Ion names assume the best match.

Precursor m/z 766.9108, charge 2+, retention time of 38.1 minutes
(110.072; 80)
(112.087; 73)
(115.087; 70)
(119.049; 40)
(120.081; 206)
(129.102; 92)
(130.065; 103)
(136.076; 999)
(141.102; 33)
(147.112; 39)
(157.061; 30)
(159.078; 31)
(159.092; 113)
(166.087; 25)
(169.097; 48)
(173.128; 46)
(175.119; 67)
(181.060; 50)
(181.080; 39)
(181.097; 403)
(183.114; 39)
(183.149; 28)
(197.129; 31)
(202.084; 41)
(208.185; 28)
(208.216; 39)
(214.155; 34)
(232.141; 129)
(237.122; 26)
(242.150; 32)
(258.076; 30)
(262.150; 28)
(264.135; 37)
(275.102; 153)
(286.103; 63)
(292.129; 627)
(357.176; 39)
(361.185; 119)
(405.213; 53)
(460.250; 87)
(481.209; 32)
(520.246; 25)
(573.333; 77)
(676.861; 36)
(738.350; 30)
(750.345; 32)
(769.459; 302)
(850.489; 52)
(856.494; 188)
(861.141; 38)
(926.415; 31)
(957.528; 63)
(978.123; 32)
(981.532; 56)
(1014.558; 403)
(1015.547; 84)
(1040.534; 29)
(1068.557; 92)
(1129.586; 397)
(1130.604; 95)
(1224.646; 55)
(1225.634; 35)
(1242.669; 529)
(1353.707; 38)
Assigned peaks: {"y1 +R": 175.119, "y2 +G": 232.141, "y3 +E": 361.185, "y4 +V": 460.250, "y5 +L": 573.333, "y7 +PV": 769.459, "y8 +S": 856.494, "y9 +T": 957.528, "y10 +G": 1014.558, "b2 +YQ": 292.129, "b3 +L": 405.213, "y12-NH3": 1224.646, "y13-NH3++": 676.861, "b2-NH3": 275.102, "a2": 264.135, "internal-GT": 159.078, "internal-PV": 197.129, "internal-QL-CO": 214.155, "internal-QL": 242.150, "immonium R-NH3": 112.087, "immonium Y": 136.076}
Proposed peptide: YQLNGTSPVLVEGR, secure
Mods: none | Elemental formula: C67H109N19O22 | Calculated monoisotopic mass: 1531.7995 Da | Mass error: +4.9 ppm | Backbone bonds with an ion: 11 of 13 | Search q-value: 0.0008 | Observed mass: 1531.807 Da

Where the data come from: The enzyme used for digestion was trypsin. Measured on Q Exactive (HCD).